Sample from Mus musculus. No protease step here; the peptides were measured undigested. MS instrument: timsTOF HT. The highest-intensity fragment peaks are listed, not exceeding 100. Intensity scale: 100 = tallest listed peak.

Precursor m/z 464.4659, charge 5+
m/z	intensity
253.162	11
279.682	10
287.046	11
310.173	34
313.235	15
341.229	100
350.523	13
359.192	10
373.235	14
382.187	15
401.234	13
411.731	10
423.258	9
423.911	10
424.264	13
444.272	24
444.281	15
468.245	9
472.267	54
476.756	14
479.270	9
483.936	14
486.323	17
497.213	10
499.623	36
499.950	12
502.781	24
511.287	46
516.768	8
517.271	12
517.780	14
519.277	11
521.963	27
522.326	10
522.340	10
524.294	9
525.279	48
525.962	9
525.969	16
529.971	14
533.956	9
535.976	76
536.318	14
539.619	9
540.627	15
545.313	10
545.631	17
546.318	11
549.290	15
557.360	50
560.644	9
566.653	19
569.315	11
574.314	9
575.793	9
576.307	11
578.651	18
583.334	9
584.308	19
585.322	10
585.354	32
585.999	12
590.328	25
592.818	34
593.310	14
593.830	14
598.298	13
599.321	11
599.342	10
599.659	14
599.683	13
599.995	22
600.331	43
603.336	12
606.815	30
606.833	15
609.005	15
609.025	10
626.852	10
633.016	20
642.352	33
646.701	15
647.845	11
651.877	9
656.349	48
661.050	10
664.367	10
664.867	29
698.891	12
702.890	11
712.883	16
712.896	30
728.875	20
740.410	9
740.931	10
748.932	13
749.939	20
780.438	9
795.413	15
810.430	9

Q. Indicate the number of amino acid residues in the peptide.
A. 19 residues long.

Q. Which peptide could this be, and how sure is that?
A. ALRMLPSTSRRLNHYVLYK (confidence 99%)

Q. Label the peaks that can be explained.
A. 310.173 (y2); 313.235 (a3); 341.229 (b3); 401.234 (int. LRM); 411.731 (y6++); 423.258 (y3); 423.911 (b11+++); 444.272 (a4); 472.267 (b4); 479.270 (b9++); 499.623 (b13+++); 522.326 (y4); 545.313 (b14+++); 557.360 (a5); 578.651 (y14+++); 585.354 (b5); 599.659 (b15+++); 599.995 (b15+++ isotope); 600.331 (b15+++ 2nd isotope); 603.336 (y9++); 626.852 (b11-NH3++); 740.410 (b13-NH3++); 748.932 (b13++); 810.430 (y13-NH3++)

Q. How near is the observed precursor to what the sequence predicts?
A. The calculated m/z is 464.4641, so the error is +3.9 ppm.

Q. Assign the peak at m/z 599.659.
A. That peak, m/z 599.659, is b15+++: the first 15 residues (ALRMLPSTSRRLNHY), charge 3+.

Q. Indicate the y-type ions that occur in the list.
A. y2, y3, y4, y6, y9 and y14.